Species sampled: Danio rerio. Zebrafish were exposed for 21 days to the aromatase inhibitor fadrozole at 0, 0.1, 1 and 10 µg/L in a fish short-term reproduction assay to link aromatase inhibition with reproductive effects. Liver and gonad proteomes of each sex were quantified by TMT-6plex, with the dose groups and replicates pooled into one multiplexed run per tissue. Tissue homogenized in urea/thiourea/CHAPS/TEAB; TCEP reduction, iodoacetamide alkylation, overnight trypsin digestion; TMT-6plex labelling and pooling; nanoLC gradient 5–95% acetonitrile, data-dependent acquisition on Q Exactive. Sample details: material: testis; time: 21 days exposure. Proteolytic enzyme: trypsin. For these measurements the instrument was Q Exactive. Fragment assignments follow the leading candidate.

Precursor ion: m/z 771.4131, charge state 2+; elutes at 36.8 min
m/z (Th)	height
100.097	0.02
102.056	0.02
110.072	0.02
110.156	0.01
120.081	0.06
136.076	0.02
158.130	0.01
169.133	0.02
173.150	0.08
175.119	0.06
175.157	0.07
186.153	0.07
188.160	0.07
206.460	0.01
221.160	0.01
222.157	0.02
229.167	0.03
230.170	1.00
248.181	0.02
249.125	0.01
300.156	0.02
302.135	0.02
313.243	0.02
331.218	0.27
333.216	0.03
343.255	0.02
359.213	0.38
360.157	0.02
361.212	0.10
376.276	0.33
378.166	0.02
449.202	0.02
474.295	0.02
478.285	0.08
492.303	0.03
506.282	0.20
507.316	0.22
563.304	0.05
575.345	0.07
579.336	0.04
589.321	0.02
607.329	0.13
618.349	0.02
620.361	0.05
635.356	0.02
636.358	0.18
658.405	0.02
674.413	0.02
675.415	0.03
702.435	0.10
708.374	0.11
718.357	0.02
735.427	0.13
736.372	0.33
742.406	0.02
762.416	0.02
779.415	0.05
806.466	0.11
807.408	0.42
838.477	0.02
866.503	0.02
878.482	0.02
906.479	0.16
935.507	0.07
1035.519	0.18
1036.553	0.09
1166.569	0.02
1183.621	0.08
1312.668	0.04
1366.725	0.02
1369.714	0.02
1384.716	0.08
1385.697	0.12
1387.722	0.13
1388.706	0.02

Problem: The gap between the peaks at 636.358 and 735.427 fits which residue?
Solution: Gap of 99.069 observed, consistent with residue mass 99.068 for valine (V).

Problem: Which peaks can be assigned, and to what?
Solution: 376.276: y1 +K[+229.1629]; 507.316: y2 +M; 636.358: y3 +E; 735.427: y4 +V; 806.466: y5 +A; 935.507: y6 +E; 1036.553: y7 +T; 1183.621: y8 +F; 359.213: b1 +[+229.1629]-E; 506.282: b2 +F; 607.329: b3 +T; 736.372: b4 +E; 807.408: b5 +A; 906.479: b6 +V; 1035.519: b7 +E; 1166.569: b8 +M; 618.349: y3-18; 589.321: b3-18; 718.357: b4-18; 331.218: a1; 478.285: a2; 579.336: a3; 708.374: a4; 779.415: a5; 878.482: a6; 762.416: p-18^2; 249.125: internal FT; 300.156: internal EAV; 302.135: internal TEA; 360.157: internal VEM; 378.166: internal FTE; 449.202: internal FTEA; 102.056: Imm-E; 120.081: Imm-F; 230.170: whole tag

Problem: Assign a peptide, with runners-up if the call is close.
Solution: [+229.1629]-EFTEAVEMK[+229.1629] (99%)

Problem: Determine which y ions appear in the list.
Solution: y1, y2, y3, y4, y5, y6, y7 and y8.